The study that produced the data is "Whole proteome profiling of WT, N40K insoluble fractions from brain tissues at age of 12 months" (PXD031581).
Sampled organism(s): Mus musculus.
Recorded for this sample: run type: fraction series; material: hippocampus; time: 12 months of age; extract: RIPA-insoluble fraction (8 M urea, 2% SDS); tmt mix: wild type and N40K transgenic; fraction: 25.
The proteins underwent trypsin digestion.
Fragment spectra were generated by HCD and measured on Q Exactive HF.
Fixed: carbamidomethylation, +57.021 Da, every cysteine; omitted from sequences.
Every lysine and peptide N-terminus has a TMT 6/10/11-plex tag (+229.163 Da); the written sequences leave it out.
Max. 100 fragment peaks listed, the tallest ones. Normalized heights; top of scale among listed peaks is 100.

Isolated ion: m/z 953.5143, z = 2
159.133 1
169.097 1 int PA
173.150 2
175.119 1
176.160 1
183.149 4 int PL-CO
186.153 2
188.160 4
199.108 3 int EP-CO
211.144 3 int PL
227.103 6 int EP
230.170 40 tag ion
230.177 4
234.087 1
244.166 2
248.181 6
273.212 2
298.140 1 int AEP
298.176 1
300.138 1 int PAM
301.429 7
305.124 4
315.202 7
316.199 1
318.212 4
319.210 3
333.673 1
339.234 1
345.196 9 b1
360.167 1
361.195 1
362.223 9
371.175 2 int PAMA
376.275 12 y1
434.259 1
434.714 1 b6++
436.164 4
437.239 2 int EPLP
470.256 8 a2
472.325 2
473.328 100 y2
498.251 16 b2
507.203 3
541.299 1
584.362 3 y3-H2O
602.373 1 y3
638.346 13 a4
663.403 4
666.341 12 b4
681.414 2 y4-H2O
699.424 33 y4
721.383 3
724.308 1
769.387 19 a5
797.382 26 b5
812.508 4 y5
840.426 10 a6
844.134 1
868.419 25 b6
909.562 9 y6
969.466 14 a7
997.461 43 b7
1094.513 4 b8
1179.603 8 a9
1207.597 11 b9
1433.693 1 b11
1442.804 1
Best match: DH[Oxidation]PAMAEPLPEPK (strong, 95%); alternatively DHPAM[Oxidation]AEPLPEPK (very weak, 5%)
Too few site-determining ions to place the modification firmly.
PTMs: oxidation on H2
Molecular formula: C79[13C]8H138N18[15N]2O25S
Cleavages seen: 11 of 12
Protein's organism: Mus musculus
Neutral mass: 1905.014 Da